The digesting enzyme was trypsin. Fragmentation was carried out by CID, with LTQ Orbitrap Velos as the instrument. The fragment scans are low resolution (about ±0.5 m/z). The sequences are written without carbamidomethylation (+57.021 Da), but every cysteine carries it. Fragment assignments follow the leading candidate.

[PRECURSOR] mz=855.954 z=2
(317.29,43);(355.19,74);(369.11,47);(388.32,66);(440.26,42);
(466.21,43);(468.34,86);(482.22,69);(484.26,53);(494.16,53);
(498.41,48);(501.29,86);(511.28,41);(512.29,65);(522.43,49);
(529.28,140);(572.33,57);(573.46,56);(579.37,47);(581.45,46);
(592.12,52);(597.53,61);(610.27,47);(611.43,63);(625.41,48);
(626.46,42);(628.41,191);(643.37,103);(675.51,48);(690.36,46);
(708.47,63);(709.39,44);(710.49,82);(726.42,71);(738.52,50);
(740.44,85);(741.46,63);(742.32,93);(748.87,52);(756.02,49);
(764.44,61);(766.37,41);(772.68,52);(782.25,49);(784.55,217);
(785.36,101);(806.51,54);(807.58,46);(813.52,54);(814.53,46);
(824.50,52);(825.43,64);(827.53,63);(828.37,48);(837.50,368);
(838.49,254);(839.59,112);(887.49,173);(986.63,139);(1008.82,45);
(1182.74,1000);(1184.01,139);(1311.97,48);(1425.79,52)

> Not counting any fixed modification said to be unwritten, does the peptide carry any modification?
None.

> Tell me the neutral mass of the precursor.
Multiplying (m/z − 1.00728) by 2 gives a neutral mass of 1709.893 Da.

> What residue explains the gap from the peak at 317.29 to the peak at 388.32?
Subtraction gives 71.03, which matches the residue mass of alanine (A) (71.04).

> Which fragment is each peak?
| m/z | ion |
|---|---|
| 317.29 | y3 |
| 388.32 | y4 |
| 572.33 | y6 |
| 643.37 | y7 |
| 887.49 | y9 |
| 986.63 | y10 |
| 1182.74 | y12 |
| 1425.79 | y14 |
| 748.87 | y15^2 |
| 529.28 | b5 |
| 824.50 | b8 |
| 484.26 | y5-NH3 |
| 625.41 | y7-H2O |
| 511.28 | b5-H2O |
| 512.29 | b5-NH3 |
| 708.47 | b7-NH3 |
| 806.51 | b8-H2O |
| 501.29 | y5 or a5 |

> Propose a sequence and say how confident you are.
LTANEPVVDEAALAAAR - confident